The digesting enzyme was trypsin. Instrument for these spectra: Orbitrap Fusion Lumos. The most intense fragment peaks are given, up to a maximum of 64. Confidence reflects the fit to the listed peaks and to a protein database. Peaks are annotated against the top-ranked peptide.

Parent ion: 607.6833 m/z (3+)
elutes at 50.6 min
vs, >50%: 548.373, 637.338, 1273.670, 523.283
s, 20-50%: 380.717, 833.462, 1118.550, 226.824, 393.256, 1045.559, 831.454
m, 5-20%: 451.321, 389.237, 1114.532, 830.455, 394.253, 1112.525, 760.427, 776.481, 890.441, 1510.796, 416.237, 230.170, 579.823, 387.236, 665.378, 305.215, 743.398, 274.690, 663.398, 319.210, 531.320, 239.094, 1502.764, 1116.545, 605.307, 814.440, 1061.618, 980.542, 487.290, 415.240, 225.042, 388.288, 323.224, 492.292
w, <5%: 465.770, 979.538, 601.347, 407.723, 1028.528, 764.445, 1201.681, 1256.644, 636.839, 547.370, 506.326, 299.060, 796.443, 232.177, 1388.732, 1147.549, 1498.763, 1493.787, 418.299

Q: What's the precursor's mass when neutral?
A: The neutral mass is 1820.028 Da, from (m/z − 1.00728) × 3.

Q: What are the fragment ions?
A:
451.321	y1
548.373	y2
274.690	y2^2
663.398	y3
776.481	y4
1061.618	y7
760.427	b4
380.717	b4^2
416.237	b5^2
465.770	b6^2
1045.559	b7
523.283	b7^2
579.823	b8^2
1273.670	b9
637.338	b9^2
743.398	b4-NH3
814.440	b5-NH3
407.723	b5-NH3^2
1028.528	b7-NH3
1256.644	b9-NH3
305.215	intact tag

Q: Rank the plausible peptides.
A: [TMTpro]-SRPDAVDLDPK[TMTpro], secure